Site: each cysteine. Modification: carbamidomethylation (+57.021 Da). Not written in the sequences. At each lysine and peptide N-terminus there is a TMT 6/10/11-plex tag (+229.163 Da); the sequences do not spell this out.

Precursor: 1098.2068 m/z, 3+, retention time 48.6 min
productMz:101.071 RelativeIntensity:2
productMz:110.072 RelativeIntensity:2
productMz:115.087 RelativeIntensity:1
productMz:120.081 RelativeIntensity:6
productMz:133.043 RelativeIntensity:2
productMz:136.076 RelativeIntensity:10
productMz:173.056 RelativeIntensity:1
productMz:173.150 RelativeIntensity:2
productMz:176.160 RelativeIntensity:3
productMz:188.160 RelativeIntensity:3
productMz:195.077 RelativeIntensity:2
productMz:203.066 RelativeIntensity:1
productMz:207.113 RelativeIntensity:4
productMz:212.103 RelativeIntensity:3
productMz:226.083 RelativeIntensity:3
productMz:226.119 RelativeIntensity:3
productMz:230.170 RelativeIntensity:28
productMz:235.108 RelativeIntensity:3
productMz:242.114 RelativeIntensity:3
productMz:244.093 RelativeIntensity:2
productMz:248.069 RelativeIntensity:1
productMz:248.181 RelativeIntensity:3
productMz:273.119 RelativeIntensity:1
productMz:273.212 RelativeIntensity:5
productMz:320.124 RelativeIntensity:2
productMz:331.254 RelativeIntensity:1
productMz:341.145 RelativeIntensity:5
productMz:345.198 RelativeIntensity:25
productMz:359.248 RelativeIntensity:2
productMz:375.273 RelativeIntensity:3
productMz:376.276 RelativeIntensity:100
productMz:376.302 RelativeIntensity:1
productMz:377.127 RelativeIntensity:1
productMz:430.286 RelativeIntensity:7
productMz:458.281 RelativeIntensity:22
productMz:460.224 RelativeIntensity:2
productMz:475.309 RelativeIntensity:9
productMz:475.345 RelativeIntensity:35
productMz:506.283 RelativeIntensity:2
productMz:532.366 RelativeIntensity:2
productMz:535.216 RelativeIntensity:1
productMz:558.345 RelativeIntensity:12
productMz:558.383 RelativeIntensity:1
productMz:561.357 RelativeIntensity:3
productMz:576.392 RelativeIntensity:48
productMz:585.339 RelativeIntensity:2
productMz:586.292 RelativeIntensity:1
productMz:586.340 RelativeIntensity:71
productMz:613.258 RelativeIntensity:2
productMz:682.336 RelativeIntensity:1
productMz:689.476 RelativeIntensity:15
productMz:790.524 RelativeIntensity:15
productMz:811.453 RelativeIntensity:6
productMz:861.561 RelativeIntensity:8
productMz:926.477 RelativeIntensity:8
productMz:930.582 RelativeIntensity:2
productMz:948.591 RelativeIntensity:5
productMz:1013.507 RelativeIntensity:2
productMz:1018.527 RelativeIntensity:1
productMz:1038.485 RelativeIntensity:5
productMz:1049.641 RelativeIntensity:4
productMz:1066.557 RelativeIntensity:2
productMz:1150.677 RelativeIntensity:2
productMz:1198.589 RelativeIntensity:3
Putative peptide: DLQPQDSGQYSCSFGDQTTSATLTVK [99%]
Elemental formula: C134[13C]8H224N34[15N]2O51S | Calculated mass: 3291.5971 Da | Precursor mass error: +0.4 ppm | Explained intensity: 87% | Protein match: Obscurin (Obscn, A2AAJ9) | Residues: 3677-3702 | Organism: Mus musculus | Stretches of unproven order: P4-Q5, G8-Q9, Y10-T18
Assignments: 101.07 is immonium Q, 120.08 is immonium F, 133.04 is immonium C(cam), 136.08 is immonium Y, 173.06 is int(GD), 203.07 is int(DS), 207.11 is int(SF-CO), 226.12 is int(QP), 230.17 is whole tag, 235.11 is int(SF), 244.09 is int(QD), 248.07 is int(SC), 273.12 is int(SGQ), 320.12 is int(FGD), 341.15 is int(PQD), 345.20 is b1, 359.25 is y1-NH3, 376.28 is y1, 430.29 is a2, 458.28 is b2, 475.35 is y2, 558.35 is a3, 558.38 is y3-H2O, 576.39 is y3, 586.34 is b3, 613.26 is int(PQDSGQ), 689.48 is y4, 790.52 is y5, 811.45 is b5, 861.56 is y6, 926.48 is b6, 930.58 is y7-H2O, 948.59 is y7, 1013.51 is b7, 1049.64 is y8, 1198.59 is b9

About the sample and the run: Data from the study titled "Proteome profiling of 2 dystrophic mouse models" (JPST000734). Species: Mus musculus. The proteins were cleaved with trypsin. Setup: Q Exactive, HCD.